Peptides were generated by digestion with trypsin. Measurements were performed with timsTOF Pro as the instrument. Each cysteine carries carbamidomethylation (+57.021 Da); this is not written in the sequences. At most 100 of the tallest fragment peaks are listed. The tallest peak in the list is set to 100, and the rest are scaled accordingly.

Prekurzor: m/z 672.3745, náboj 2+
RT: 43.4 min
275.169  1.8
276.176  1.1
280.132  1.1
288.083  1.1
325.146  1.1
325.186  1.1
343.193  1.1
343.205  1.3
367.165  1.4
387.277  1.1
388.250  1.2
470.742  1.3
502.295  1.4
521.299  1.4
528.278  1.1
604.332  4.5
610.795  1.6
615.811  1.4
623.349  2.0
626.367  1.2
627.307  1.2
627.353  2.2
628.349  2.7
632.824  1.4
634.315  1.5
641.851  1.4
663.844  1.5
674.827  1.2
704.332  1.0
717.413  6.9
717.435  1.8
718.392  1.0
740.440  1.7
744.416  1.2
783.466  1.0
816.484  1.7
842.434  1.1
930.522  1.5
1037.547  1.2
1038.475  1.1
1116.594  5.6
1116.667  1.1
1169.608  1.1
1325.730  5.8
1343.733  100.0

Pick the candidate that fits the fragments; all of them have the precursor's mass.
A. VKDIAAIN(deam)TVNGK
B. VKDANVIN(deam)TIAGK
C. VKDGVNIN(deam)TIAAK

Final answer: B, VKDANVIN(deam)TIAGK.

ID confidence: very likely
Identified fragments: {"y3": 275.17, "b3-H2O": 325.19, "b3": 343.19, "y4": 388.25, "b5": 528.28, "y6": 604.33, "b6": 627.35, "y7": 717.41, "b7": 740.44, "y8": 816.48, "y9": 930.52, "y11": 1116.59}